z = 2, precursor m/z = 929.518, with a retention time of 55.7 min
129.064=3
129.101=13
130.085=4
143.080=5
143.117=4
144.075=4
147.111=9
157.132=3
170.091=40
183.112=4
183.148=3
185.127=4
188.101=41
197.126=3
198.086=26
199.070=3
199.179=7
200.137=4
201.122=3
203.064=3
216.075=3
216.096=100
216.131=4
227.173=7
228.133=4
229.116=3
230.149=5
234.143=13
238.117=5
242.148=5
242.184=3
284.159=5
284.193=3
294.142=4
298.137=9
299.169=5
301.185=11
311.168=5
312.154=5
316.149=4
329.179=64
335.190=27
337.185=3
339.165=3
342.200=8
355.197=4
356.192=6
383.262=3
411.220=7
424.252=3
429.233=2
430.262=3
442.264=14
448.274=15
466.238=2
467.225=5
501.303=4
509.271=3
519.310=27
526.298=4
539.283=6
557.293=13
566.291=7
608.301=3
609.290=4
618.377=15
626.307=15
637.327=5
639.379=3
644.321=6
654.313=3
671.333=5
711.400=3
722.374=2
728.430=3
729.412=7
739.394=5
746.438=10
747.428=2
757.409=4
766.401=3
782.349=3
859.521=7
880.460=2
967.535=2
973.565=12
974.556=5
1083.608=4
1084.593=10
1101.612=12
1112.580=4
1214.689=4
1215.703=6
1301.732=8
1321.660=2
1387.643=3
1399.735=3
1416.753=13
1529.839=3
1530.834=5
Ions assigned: b2 (216.10); b3 (329.18); a2 (188.10); y3 (335.19); y5 (519.31); b2-H2O (198.09); y6 (618.38); b6-H2O (626.31); y4 (448.27); b4 (442.26); b5 (557.29); y13 (1416.75); y2 (234.14); y1-H2O (129.10); y9 (973.57); y10 (1101.61); a3 (301.19); y10-NH3 (1084.59); y7 (746.44); y1 (147.11); int. LDS-H2O (298.14); int. LLD (342.20); y12 (1301.73); y8 (859.52); int. LL-CO (199.18); y7-NH3 (729.41); int. LL (227.17); b6 (644.32); int. IQN (356.19); b5-H2O (539.28); y11 13C (1215.70); b3-H2O (311.17); y14 13C (1530.83); b7-H2O (739.39); int. IQ (242.15); int. QVA (299.17); y11 (1214.69); b10 (1112.58); int. AL (185.13); b7 (757.41); y2-H2O (216.13); y1-NH3 (130.09); y5-H2O (501.30); y10-H2O (1083.61); int. NL-CO (200.14); int. SI-H2O (183.11); int. LDS (316.15); int. NL (228.13); int. LD (229.12); y14 (1529.84); int. DS (203.06); y7-H2O (728.43); y8++ (430.26); y13-NH3 (1399.74); int. AL-CO (157.13); b4-H2O (424.25); int. VAL (284.19); int. SI (201.12); int. LLDS (429.23)
Leading candidate: [+57.0215]-SALLDSIQNLQVALTSK - 0.70
Precursor neutral mass: 1857.021 Da

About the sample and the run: Experimental condition: genotype: wild type. Protease: trypsin. Precursor fragmentation: HCD.